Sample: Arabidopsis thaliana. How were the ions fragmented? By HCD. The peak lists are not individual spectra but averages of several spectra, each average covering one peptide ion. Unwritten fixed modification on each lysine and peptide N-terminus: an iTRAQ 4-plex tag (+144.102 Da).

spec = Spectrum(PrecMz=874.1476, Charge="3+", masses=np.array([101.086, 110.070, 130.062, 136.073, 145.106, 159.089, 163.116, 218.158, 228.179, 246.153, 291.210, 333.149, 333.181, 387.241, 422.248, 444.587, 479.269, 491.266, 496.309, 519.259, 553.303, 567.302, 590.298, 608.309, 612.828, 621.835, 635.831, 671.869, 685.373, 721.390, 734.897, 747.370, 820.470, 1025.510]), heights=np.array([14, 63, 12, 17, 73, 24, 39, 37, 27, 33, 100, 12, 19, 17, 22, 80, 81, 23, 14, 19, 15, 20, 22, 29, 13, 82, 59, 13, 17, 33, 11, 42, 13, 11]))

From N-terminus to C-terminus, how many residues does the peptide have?
A total of 19 residues.

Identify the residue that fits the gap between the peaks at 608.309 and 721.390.
A gap of 113.081 fits leucine or isoleucine (L/I), residue mass 113.084.

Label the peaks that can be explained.
110.070 imm. H, 145.106 cleaved tag, 159.089 imm. W, 218.158 a1, 246.153 b1, 291.210 y1, 333.149 int(FGQ), 333.181 b2, 387.241 int(NK), 422.248 y2, 479.269 y3, 491.266 a3, 519.259 b3, 567.302 b7^2, 590.298 y4-18, 608.309 y4, 635.831 b8^2, 721.390 y5, 734.897 b10^2, 747.370 b5

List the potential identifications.
TSWLDNKHVVFGQVIEGMK
Estimated probability: 99%
Other possibilities: n/a

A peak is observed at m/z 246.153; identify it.
That's b1 at m/z 246.153, in other words the first residue (T), charge 1+.

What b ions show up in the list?
b1, b2, b3, b5, b7, b8 and b10.